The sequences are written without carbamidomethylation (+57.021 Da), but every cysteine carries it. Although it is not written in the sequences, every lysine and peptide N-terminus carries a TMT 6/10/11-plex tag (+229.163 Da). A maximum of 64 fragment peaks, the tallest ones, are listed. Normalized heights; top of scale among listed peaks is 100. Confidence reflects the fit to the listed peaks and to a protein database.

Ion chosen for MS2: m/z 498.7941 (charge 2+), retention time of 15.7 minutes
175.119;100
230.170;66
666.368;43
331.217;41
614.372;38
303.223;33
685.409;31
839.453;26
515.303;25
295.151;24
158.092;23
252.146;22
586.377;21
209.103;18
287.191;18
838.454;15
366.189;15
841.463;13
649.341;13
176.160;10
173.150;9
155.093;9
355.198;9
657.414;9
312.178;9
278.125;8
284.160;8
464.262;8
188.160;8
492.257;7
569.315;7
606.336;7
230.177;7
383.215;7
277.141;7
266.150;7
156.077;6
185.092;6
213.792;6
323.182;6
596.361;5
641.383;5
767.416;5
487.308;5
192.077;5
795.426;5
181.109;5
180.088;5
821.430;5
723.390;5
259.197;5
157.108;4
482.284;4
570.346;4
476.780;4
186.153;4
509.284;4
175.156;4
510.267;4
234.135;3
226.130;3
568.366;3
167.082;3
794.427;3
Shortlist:
  TPSVAHR (almost certain, 99%)
Chemical formula: C40[13C]4H74N13[15N]O12
Theoretical neutral mass: 995.5715 Da
Bond coverage: 6 of 6
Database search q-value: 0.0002
From protein: Disks large-associated protein 2 (Dlgap2, Q8BJ42)
Protein positions: 314-320
Organism: Mus musculus
Precursor neutral mass: 995.574 Da
Order not fixed by the main ion series: none
What each peak is:
175.119	y1
230.170	tag ion
666.368	y6
331.217	b1
614.372	b4
303.223	a1
685.409	b5
515.303	b3
295.151	y2-NH3
158.092	y1-NH3
586.377	a4
209.103	internal-AH
366.189	y3-NH3
649.341	y6-NH3
355.198	internal-PSVA
657.414	a5
312.178	y2
284.160	internal-PSV
492.257	internal-PSVAH
569.315	y5
383.215	y3
266.150	internal-PSV-H2O
185.092	internal-PS
596.361	b4-H2O
487.308	a3
181.109	internal-AH-CO
157.108	y1-H2O
482.284	y4
167.082	internal-PS-H2O

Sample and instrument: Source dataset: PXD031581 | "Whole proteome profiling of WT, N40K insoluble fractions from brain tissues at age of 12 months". Species of origin: Mus musculus. Conditions of this sample: run type: fraction series; material: hippocampus; time: 12 months of age; extract: RIPA-insoluble fraction (8 M urea, 2% SDS); tmt mix: wild type and N40K transgenic; fraction: 35. The proteins underwent trypsin digestion. The instrument in this experiment was Q Exactive HF; ions were fragmented by HCD.